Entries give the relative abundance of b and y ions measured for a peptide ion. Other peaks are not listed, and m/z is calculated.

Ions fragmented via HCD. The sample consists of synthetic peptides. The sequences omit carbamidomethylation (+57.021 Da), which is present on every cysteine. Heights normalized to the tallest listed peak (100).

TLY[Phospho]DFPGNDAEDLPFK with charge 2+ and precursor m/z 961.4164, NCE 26
MZ = 147.1128; height = 2; annotation = y1 / MZ = 215.1390; height = 8; annotation = b2 / MZ = 391.2340; height = 20; annotation = y3 / MZ = 458.1687; height = 10; annotation = b3
MZ = 504.3181; height = 3; annotation = y4 / MZ = 573.1956; height = 22; annotation = b4 / MZ = 601.7880; height = 6; annotation = y11^2 / MZ = 675.3223; height = 3; annotation = y12^2
MZ = 720.2640; height = 18; annotation = b5 / MZ = 819.4247; height = 5; annotation = y7 / MZ = 854.3505; height = 3; annotation = y14^2 / MZ = 934.4517; height = 2; annotation = y8
MZ = 1105.5160; height = 10; annotation = y10 / MZ = 1202.5688; height = 100; annotation = y11 / MZ = 1349.6372; height = 8; annotation = y12 / MZ = 1464.6642; height = 8; annotation = y13
MZ = 1707.6938; height = 5; annotation = y14

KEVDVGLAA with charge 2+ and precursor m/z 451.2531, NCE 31
MZ = 161.0921; height = 75; annotation = y2 / MZ = 258.1448; height = 7; annotation = b2 / MZ = 314.6687; height = 3; annotation = b6^2 / MZ = 357.2133; height = 13; annotation = b3
MZ = 472.2402; height = 20; annotation = b4 / MZ = 571.3086; height = 11; annotation = b5 / MZ = 628.3301; height = 100; annotation = b6 / MZ = 741.4141; height = 81; annotation = b7
MZ = 812.4512; height = 7; annotation = b8

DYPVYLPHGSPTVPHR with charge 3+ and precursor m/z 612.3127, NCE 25
MZ = 175.1190; height = 2; annotation = y1 / MZ = 279.0975; height = 14; annotation = b2 / MZ = 353.7034; height = 2; annotation = y6^2 / MZ = 376.1503; height = 5; annotation = b3
MZ = 409.2306; height = 9; annotation = y3 / MZ = 494.2596; height = 5; annotation = y9^2 / MZ = 542.7859; height = 19; annotation = y10^2 / MZ = 599.3280; height = 7; annotation = y11^2
MZ = 680.8597; height = 44; annotation = y12^2 / MZ = 706.3995; height = 7; annotation = y6 / MZ = 730.3939; height = 19; annotation = y13^2 / MZ = 778.9202; height = 100; annotation = y14^2
MZ = 850.4530; height = 5; annotation = y8 / MZ = 1084.5647; height = 9; annotation = y10

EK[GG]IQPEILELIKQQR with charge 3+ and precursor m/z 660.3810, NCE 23
MZ = 175.1190; height = 3; annotation = y1 / MZ = 336.7112; height = 3; annotation = y5^2 / MZ = 372.1878; height = 24; annotation = b2 / MZ = 431.2361; height = 10; annotation = y3
MZ = 457.7745; height = 3; annotation = y7^2 / MZ = 485.2718; height = 14; annotation = b3 / MZ = 514.3166; height = 4; annotation = y8^2 / MZ = 559.3311; height = 10; annotation = y4
MZ = 613.3304; height = 7; annotation = b4 / MZ = 635.3799; height = 37; annotation = y10^2 / MZ = 672.4152; height = 8; annotation = y5 / MZ = 683.9062; height = 95; annotation = y11^2
MZ = 747.9355; height = 60; annotation = y12^2 / MZ = 785.4992; height = 3; annotation = y6 / MZ = 804.4776; height = 100; annotation = y13^2 / MZ = 914.5418; height = 4; annotation = y7
MZ = 1027.6259; height = 3; annotation = y8 / MZ = 1194.6365; height = 3; annotation = b9

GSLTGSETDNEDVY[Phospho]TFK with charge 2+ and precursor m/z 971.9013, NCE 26
MZ = 147.1128; height = 13; annotation = y1 / MZ = 258.1448; height = 11; annotation = b3 / MZ = 294.1812; height = 17; annotation = y2 / MZ = 359.1925; height = 54; annotation = b4
MZ = 395.2289; height = 39; annotation = y3 / MZ = 416.2140; height = 13; annotation = b5 / MZ = 503.2460; height = 10; annotation = b6 / MZ = 632.2886; height = 12; annotation = b7
MZ = 638.2585; height = 78; annotation = y4 / MZ = 737.3270; height = 29; annotation = y5 / MZ = 792.8087; height = 20; annotation = y13^2 / MZ = 843.3325; height = 74; annotation = y14^2
MZ = 848.3632; height = 12; annotation = b9 / MZ = 852.3539; height = 37; annotation = y6 / MZ = 899.8746; height = 34; annotation = y15^2 / MZ = 981.3965; height = 19; annotation = y7
MZ = 1095.4395; height = 41; annotation = y8 / MZ = 1206.4757; height = 8; annotation = b12 / MZ = 1210.4664; height = 51; annotation = y9 / MZ = 1311.5140; height = 100; annotation = y10
MZ = 1440.5566; height = 24; annotation = y11 / MZ = 1527.5886; height = 26; annotation = y12 / MZ = 1584.6101; height = 43; annotation = y13 / MZ = 1685.6578; height = 11; annotation = y14

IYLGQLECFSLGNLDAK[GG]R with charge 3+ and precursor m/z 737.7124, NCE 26
MZ = 175.1190; height = 12; annotation = y1 / MZ = 277.1547; height = 100; annotation = b2 / MZ = 358.7061; height = 3; annotation = y5^2 / MZ = 390.2387; height = 15; annotation = b3
MZ = 415.7276; height = 5; annotation = y6^2 / MZ = 417.2568; height = 6; annotation = y2 / MZ = 444.2383; height = 11; annotation = y7^2 / MZ = 447.2602; height = 4; annotation = b4
MZ = 488.2939; height = 17; annotation = y3 / MZ = 500.7803; height = 9; annotation = y8^2 / MZ = 544.2964; height = 6; annotation = y9^2 / MZ = 575.3188; height = 11; annotation = b5
MZ = 603.3209; height = 47; annotation = y4 / MZ = 617.8306; height = 4; annotation = y10^2 / MZ = 688.4028; height = 7; annotation = b6 / MZ = 697.8459; height = 10; annotation = y11^2
MZ = 716.4050; height = 17; annotation = y5 / MZ = 762.3672; height = 15; annotation = y12^2 / MZ = 817.4454; height = 6; annotation = b7 / MZ = 818.9092; height = 21; annotation = y13^2
MZ = 830.4479; height = 19; annotation = y6 / MZ = 882.9385; height = 8; annotation = y14^2 / MZ = 887.4694; height = 62; annotation = y7 / MZ = 911.4492; height = 56; annotation = y15^2
MZ = 967.9913; height = 78; annotation = y16^2 / MZ = 977.4761; height = 6; annotation = b8 / MZ = 1000.5534; height = 12; annotation = y8 / MZ = 1049.5229; height = 14; annotation = y17^2
MZ = 1087.5854; height = 14; annotation = y9 / MZ = 1124.5444; height = 3; annotation = b9 / MZ = 1211.5765; height = 5; annotation = b10 / MZ = 1234.6538; height = 6; annotation = y10
MZ = 1381.6820; height = 1; annotation = b12 / MZ = 1394.6844; height = 6; annotation = y11 / MZ = 1523.7271; height = 3; annotation = y12

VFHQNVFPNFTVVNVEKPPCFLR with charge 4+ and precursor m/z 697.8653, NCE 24
MZ = 175.1190; height = 3; annotation = y1 / MZ = 313.6559; height = 4; annotation = b5^2 / MZ = 363.1901; height = 15; annotation = b6^2 / MZ = 384.2030; height = 3; annotation = b3
MZ = 395.2074; height = 9; annotation = y6^2 / MZ = 436.7243; height = 7; annotation = b7^2 / MZ = 459.2549; height = 3; annotation = y7^2 / MZ = 485.2507; height = 5; annotation = b8^2
MZ = 523.7762; height = 5; annotation = y8^2 / MZ = 542.2722; height = 7; annotation = b9^2 / MZ = 573.3104; height = 7; annotation = y9^2 / MZ = 615.8063; height = 12; annotation = b10^2
MZ = 626.3045; height = 17; annotation = b5 / MZ = 630.3319; height = 36; annotation = y10^2 / MZ = 639.6732; height = 88; annotation = y16^3 / MZ = 666.3302; height = 8; annotation = b11^2
MZ = 679.8661; height = 58; annotation = y11^2 / MZ = 688.6960; height = 13; annotation = y17^3 / MZ = 715.8644; height = 4; annotation = b12^2 / MZ = 725.3729; height = 70; annotation = b6
MZ = 729.4003; height = 37; annotation = y12^2 / MZ = 779.9241; height = 47; annotation = y13^2 / MZ = 789.4076; height = 34; annotation = y6 / MZ = 853.4584; height = 30; annotation = y14^2
MZ = 872.4413; height = 62; annotation = b7 / MZ = 910.4798; height = 16; annotation = y15^2 / MZ = 959.0062; height = 100; annotation = y16^2 / MZ = 1032.5404; height = 5; annotation = y17^2
MZ = 1046.5452; height = 4; annotation = y8 / MZ = 1083.5370; height = 7; annotation = b9 / MZ = 1230.6055; height = 3; annotation = b10

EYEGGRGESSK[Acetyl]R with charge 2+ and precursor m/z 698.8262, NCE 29
MZ = 175.1190; height = 35; annotation = y1 / MZ = 293.1132; height = 10; annotation = b2 / MZ = 345.2245; height = 3; annotation = y2 / MZ = 431.2305; height = 4; annotation = y7^2
MZ = 432.2565; height = 4; annotation = y3 / MZ = 488.2520; height = 92; annotation = y9^2 / MZ = 519.2885; height = 30; annotation = y4 / MZ = 552.7733; height = 4; annotation = y10^2
MZ = 634.3049; height = 100; annotation = y11^2 / MZ = 648.3311; height = 4; annotation = y5 / MZ = 692.2998; height = 14; annotation = b6 / MZ = 705.3526; height = 34; annotation = y6
MZ = 749.3213; height = 2; annotation = b7 / MZ = 878.3639; height = 20; annotation = b8 / MZ = 1052.4280; height = 8; annotation = b10 / MZ = 1222.5334; height = 20; annotation = b11

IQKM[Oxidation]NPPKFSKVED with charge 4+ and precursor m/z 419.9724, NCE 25
MZ = 134.0448; height = 53; annotation = y1 / MZ = 242.1499; height = 21; annotation = b2 / MZ = 263.0874; height = 11; annotation = y2 / MZ = 349.5221; height = 21; annotation = y9^3
MZ = 362.6792; height = 16; annotation = y6^2 / MZ = 475.2531; height = 32; annotation = y8^2 / MZ = 479.2465; height = 100; annotation = y12^3 / MZ = 490.2508; height = 11; annotation = y4
MZ = 515.2816; height = 11; annotation = b13^3 / MZ = 517.2803; height = 16; annotation = b4 / MZ = 521.9327; height = 100; annotation = y13^3 / MZ = 523.7795; height = 89; annotation = y9^2
MZ = 577.2828; height = 42; annotation = y5 / MZ = 580.8010; height = 11; annotation = y10^2 / MZ = 654.3187; height = 11; annotation = y11^2 / MZ = 718.3661; height = 11; annotation = y12^2
MZ = 724.3512; height = 32; annotation = y6 / MZ = 949.4989; height = 5; annotation = y8

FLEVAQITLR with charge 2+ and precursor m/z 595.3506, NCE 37
MZ = 175.1190; height = 23; annotation = y1 / MZ = 261.1598; height = 49; annotation = b2 / MZ = 288.2030; height = 4; annotation = y2 / MZ = 389.2507; height = 11; annotation = y3
MZ = 390.2024; height = 16; annotation = b3 / MZ = 502.3347; height = 15; annotation = y4 / MZ = 630.3933; height = 21; annotation = y5 / MZ = 701.4304; height = 74; annotation = y6
MZ = 800.4988; height = 58; annotation = y7 / MZ = 929.5414; height = 100; annotation = y8 / MZ = 1042.6255; height = 7; annotation = y9